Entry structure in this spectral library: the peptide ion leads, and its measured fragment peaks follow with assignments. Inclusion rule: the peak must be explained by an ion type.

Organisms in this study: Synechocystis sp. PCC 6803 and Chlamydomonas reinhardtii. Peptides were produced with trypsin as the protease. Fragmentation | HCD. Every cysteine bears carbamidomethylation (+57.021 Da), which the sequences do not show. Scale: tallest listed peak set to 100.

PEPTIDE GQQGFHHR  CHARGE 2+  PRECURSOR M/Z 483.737
158.092 10 a2
169.060 42 b2-17
175.119 49 y1
186.087 46 b2
297.119 15 b3-17
312.177 37 y2
382.682 35 y6-17(2+)
446.714 18 y7-17(2+)
449.235 37 y3
596.304 22 y4
653.325 100 y5
764.360 24 y6-17
781.381 85 y6
How sure: almost certain

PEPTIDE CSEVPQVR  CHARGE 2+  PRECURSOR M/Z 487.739
133.043 19 a1
220.075 23 a2
248.070 14 b2
316.148 9 SEV internal
359.102 16 b3-18
377.112 24 b3
499.297 100 y4
598.365 12 y5
727.406 44 y6
814.440 39 y7
How sure: almost certain

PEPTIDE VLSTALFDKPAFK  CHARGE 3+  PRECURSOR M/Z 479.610
120.081 37 Imm-F
129.102 23 y1-18
130.086 9 y1-17
147.112 17 y1
161.092 12 ST-28 internal
171.076 53 ST-18 internal
185.165 100 a2
189.086 10 ST internal
201.123 14 LS internal
213.159 29 b2
242.113 73 STA-18 internal
260.124 28 STA internal
294.181 14 y2
373.207 12 LSTA internal
426.735 9 y7(2+)
462.270 64 y4
483.274 9 y8(2+)
518.794 16 y9(2+)
590.367 37 y5
612.835 20 y11(2+)
705.391 27 y6
852.460 96 y7
965.541 45 y8
1036.578 25 y9
How sure: almost certain